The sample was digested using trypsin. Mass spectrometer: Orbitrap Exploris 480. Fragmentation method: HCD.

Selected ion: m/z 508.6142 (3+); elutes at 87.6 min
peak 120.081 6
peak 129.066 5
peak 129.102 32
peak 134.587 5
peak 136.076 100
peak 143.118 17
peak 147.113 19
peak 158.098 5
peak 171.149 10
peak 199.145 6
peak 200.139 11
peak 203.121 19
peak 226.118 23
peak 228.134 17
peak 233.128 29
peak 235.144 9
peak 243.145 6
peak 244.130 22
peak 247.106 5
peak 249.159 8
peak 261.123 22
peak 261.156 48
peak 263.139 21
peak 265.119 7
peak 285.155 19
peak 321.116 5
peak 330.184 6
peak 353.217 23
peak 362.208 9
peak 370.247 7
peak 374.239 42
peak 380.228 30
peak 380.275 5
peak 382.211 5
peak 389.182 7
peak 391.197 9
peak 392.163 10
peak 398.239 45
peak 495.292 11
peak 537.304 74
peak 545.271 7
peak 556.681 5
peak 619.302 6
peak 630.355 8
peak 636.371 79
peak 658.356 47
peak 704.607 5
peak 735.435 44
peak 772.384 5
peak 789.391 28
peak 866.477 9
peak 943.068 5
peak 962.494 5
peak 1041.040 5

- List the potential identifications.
  QVGIPYMVVYLNK - 98%

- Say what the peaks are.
  129.102 [y1-H2O] | 136.076 [imm(Y)] | 147.113 [y1] | 171.149 [internal VV-CO] | 199.145 [internal VV] | 200.139 [a2] | 228.134 [b2] | 233.128 [internal PY-CO] | 235.144 [internal VY-CO] | 243.145 [y2-H2O] | 244.130 [y2-NH3] | 261.123 [internal PY] | 261.156 [y2] | 263.139 [internal VY] | 285.155 [b3] | 330.184 [internal MVV] | 362.208 [internal VVY] | 370.247 [a4] | 374.239 [y3] | 380.228 [b4-H2O] | 391.197 [internal YLN] | 392.163 [internal PYM] | 398.239 [b4] | 495.292 [b5] | 537.304 [y4] | 636.371 [y5] | 658.356 [b6] | 735.435 [y6] | 789.391 [b7] | 866.477 [y7]